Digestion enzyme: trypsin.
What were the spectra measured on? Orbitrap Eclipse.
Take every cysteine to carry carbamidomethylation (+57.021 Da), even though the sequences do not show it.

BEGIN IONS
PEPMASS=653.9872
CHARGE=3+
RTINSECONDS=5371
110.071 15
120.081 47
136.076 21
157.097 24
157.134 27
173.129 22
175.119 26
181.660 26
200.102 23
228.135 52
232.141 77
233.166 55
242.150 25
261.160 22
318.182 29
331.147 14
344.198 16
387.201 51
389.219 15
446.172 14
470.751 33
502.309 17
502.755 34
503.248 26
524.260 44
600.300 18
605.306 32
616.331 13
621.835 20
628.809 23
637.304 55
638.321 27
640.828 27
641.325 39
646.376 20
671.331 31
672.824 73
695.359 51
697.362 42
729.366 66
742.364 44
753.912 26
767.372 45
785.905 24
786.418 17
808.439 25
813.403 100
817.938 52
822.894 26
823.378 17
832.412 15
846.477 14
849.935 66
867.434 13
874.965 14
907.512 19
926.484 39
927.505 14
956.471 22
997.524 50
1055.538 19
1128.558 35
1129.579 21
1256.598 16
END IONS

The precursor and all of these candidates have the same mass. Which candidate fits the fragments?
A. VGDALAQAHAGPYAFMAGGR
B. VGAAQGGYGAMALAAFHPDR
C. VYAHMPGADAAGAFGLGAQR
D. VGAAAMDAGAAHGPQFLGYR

Choose B, VGAAQGGYGAMALAAFHPDR. Matched b and y ions: 3 for A, 15 for B, 1 for C and 3 for D.

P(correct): 99%
Peaks accounted for: 175.119 y1 | 387.201 y3 | 524.260 y4 | 671.331 y5 | 742.364 y6 | 813.403 y7 | 926.484 y8 | 997.524 y9 | 1128.558 y10 | 600.300 y11^2 | 1256.598 y12 | 628.809 y12^2 | 767.372 y15^2 | 157.097 b2 | 228.135 b3 | 822.894 y16-NH3^2 | 200.102 GAA internal | 331.147 GAMA internal | 110.071 immonium H | 120.081 immonium F | 136.076 immonium Y